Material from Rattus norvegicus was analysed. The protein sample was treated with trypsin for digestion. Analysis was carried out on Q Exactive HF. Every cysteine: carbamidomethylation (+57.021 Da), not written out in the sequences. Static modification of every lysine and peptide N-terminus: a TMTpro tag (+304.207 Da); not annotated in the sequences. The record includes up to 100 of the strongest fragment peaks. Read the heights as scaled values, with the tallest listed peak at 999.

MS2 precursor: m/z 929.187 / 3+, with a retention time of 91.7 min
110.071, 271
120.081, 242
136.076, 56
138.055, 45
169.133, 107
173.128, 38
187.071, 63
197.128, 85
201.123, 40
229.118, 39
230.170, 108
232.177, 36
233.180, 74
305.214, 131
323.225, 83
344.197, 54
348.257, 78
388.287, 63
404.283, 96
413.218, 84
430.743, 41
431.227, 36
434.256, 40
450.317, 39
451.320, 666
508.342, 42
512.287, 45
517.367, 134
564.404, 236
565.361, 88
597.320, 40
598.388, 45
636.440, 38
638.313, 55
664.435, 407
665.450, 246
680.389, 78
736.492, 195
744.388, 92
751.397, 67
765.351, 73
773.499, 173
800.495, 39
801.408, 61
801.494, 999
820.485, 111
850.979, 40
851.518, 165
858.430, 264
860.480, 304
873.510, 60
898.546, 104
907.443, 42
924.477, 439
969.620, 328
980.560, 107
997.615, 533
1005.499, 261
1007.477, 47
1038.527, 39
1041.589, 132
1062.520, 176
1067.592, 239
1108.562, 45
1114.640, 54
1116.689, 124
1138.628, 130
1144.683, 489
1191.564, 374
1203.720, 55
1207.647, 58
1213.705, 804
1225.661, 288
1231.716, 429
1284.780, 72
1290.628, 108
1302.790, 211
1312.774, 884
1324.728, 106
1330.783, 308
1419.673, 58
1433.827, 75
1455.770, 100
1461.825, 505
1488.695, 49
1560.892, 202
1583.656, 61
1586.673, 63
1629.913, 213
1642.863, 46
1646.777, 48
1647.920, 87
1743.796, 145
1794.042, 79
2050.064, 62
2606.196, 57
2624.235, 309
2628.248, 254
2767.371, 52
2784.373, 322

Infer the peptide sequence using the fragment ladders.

The neutral mass of the precursor (m/z 929.187, 3+) is 2784.539 Da.

y ions read from the C-terminal end; the starting point is water plus a proton (19.018):
y1 451.320: +432.302 = K(+304.21)
y2 564.404: +113.084 = L/I
y3 665.450: +101.046 = T
y4 736.492: +71.042 = A
y5 851.518: +115.026 = D
y6 980.560: +129.042 = E
y7 1067.592: +87.032 = S
y8 1138.628: +71.036 = A
y9 1225.661: +87.033 = S
y10 1324.728: +99.067 = V
y11 1455.770: +131.042 = M
Whole peptide (MH+) minus the last y ion: 1329.78 = an unread stretch

b series, read from the N-terminus, beginning at a proton (1.007):
b1 404.283: +403.276 = V with the terminal +304.21
b2 517.367: +113.084 = L/I
b3 664.435: +147.068 = F
b4 801.494: +137.059 = H
b5 898.546: +97.052 = P
b6 997.615: +99.069 = V
b7 1144.683: +147.068 = F
b8 1231.716: +87.033 = S
b9 1330.783: +99.067 = V
b10 1461.825: +131.042 = M
b11 1560.892: +99.067 = V
b12 1647.920: +87.028 = S
b(n) 2050.064: +402.144 = an unread stretch

The peptide that matches is VIFHPVFSVMVSASEDATIK, with a calculated mass of 2784.538 Da. Telling L from I takes more than these masses.

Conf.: 0.99
Fragment annotation: 110.071 [imm H]; 120.081 [imm F]; 169.133 [internal PV-CO]; 187.071 [internal DA]; 197.128 [internal PV]; 305.214 [intact tag]; 344.197 [internal PVF]; 404.283 [b1]; 431.227 [internal PVFS]; 451.320 [y1]; 517.367 [b2]; 564.404 [y2]; 636.440 [a3]; 664.435 [b3]; 665.450 [y3]; 736.492 [y4]; 773.499 [a4]; 801.494 [b4]; 850.979 [b13-H2O^2]; 851.518 [y5]; 898.546 [b5]; 969.620 [a6]; 980.560 [y6]; 997.615 [b6]; 1067.592 [y7]; 1116.689 [a7]; 1138.628 [y8]; 1144.683 [b7]; 1203.720 [a8]; 1207.647 [y9-H2O]; 1213.705 [b8-H2O]; 1225.661 [y9]; 1231.716 [b8]; 1302.790 [a9]; 1312.774 [b9-H2O]; 1324.728 [y10]; 1330.783 [b9]; 1433.827 [a10]; 1455.770 [y11]; 1461.825 [b10]; 1560.892 [b11]; 1629.913 [b12-H2O]; 1647.920 [b12]; 2050.064 [b16]